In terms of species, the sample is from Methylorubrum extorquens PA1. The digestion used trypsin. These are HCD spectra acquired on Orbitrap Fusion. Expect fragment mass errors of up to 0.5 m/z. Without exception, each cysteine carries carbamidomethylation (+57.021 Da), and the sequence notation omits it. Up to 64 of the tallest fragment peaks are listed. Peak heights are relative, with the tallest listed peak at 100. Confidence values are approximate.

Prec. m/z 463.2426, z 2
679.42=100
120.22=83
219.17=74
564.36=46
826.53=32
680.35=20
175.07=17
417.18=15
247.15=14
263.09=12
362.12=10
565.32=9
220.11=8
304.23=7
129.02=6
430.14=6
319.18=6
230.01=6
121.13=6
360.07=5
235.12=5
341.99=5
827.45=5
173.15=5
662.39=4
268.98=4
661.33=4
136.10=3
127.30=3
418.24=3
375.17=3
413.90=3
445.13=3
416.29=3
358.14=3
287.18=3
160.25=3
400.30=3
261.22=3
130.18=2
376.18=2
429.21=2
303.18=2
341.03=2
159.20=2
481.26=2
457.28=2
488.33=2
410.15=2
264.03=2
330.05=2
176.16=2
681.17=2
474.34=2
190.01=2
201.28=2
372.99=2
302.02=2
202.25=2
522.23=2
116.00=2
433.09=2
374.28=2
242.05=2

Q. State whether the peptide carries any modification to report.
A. No, none.

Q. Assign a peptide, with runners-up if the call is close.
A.
#1 VFDFIER, 0.99

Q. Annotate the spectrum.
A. 679.42 (y5); 120.22 (immonium F); 219.17 (a2); 564.36 (y4); 826.53 (y6); 680.35 (y5 isotope); 175.07 (y1); 417.18 (y3); 247.15 (b2); 362.12 (b3); 565.32 (y4 isotope); 304.23 (y2); 827.45 (y6 isotope); 662.39 (y5-NH3); 661.33 (y5-H2O); 418.24 (y3 isotope); 287.18 (y2-NH3); 400.30 (y3-NH3)